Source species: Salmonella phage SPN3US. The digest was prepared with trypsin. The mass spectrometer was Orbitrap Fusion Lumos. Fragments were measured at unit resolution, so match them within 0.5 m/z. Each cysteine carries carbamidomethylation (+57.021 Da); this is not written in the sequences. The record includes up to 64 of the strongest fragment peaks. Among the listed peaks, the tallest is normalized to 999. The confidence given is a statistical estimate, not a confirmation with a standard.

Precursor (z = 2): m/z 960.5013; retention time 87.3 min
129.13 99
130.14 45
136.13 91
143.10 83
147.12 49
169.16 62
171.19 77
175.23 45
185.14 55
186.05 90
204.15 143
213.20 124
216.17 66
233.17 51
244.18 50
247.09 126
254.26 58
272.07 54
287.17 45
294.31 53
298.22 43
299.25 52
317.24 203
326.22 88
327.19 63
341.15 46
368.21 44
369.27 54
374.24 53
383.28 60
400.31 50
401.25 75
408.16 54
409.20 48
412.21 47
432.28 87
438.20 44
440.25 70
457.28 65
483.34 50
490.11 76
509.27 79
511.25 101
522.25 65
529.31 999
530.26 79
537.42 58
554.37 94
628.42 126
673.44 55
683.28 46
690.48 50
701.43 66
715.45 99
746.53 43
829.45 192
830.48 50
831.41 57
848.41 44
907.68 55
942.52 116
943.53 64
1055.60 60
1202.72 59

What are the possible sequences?
GLTNANFM(+15.99)IINSVPDLGK
ID confidence: confident, 99%

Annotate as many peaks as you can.
y_5+ (529.31), y_3+ (317.24), y_8+ (829.45), y_2+ (204.15), y_6+ (628.42), y_9+ (942.52), y_5-H2O+ (511.25), y_7+ (715.45), y_1-H2O+ (129.13), b_6-NH3+ (554.37), y_2-H2O+ (186.05), y_4+ (432.28), a_2+ (143.10), y_5+ isotope (530.26), b_2+ (171.19), b_5-NH3+ (440.25), b_7-NH3+ (701.43), b_5+ (457.28), y_9+ isotope (943.53), y_10+ (1055.60), y_11+ (1202.72), b_3-H2O+ (254.26), b_3+ (272.07), b_4-NH3+ (369.27), y_3-H2O+ (299.25), y_8+ isotope (830.48), a_3+ (244.18), y_1+ (147.12), b_8-NH3+ (848.41), b_4-H2O+ (368.21)